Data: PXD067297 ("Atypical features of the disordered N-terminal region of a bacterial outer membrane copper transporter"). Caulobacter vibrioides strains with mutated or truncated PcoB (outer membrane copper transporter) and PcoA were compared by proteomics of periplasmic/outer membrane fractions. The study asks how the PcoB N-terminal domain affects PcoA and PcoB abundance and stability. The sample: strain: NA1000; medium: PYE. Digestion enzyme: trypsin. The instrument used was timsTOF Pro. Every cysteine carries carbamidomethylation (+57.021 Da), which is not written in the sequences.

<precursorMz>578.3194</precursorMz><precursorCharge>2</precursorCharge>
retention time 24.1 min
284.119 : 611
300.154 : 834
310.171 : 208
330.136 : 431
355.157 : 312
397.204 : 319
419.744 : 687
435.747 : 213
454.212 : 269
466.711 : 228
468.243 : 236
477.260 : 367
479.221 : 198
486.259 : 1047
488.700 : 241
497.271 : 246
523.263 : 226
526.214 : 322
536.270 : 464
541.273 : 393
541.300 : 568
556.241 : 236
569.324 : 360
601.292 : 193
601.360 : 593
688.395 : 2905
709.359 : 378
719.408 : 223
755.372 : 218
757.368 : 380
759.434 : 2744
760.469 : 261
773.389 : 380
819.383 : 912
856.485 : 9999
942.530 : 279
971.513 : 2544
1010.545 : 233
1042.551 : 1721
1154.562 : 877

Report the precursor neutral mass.
That works out to 1154.624 Da: (m/z − 1.00728) × 2.

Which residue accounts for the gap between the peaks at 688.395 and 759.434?
gap=71.039; residue=alanine (A); residue mass=71.037

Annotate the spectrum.
- b(3), 300.154
- internal ADPA, 355.157
- b(4), 397.204
- y(9)-H2O++, 419.744
- b(5), 468.243
- y(10)++, 486.259
- y(6), 601.360
- y(7), 688.395
- y(8), 759.434
- y(9), 856.485
- y(10), 971.513
- y(11), 1042.551

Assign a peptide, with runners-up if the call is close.
IADPASGQGLVK
Match probability: 0.99

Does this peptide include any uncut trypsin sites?
None.

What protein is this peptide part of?
Iron-sulfur cluster carrier protein (CCNA_02180, A0A0H3CBE0), residues 15 to 26.

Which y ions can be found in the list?
y6, y7, y8, y9, y10 and y11.

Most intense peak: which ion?
The m/z 856.485 peak is y(9), meaning the last 9 residues (PASGQGLVK), charge 1+.